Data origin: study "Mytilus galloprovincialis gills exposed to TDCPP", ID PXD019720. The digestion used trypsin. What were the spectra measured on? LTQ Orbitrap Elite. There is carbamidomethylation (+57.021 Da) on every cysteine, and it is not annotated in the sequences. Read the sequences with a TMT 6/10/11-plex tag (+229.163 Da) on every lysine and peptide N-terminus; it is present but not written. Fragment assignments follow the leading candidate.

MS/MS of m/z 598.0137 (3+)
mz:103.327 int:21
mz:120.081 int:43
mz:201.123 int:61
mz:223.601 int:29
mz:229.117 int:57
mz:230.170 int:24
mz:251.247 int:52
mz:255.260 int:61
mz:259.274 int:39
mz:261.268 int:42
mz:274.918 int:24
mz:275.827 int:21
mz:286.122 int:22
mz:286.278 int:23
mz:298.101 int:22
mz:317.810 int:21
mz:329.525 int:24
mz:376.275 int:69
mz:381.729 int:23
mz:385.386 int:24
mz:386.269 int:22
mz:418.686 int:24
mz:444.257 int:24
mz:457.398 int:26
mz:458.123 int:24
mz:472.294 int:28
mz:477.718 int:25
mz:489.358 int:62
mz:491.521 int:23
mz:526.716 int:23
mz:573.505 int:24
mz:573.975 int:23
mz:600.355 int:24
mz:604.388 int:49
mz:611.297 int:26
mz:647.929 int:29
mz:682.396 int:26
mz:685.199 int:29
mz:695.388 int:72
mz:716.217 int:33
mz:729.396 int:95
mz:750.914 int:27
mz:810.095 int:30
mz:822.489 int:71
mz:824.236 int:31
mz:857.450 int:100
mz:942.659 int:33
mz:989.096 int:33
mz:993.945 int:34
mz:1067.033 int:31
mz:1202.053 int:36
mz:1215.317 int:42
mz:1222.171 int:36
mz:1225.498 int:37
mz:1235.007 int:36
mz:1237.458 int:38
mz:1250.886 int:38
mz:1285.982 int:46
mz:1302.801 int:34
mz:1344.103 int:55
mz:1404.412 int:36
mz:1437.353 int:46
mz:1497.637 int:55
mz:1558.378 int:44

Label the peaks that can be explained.
y1 (376.28), y2 (489.36), y3 (604.39), y5 (822.49), b2 (472.29), b3 (600.36), b4 (729.40), b5 (857.45), immonium F (120.08), whole tag (230.17)

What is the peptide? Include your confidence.
LEQEQLAFDLK
ID confidence: 99%

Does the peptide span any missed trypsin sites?
No.

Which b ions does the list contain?
b2, b3, b4 and b5.

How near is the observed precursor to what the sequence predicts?
Calculated m/z 598.0134 implies an error of +0.5 ppm.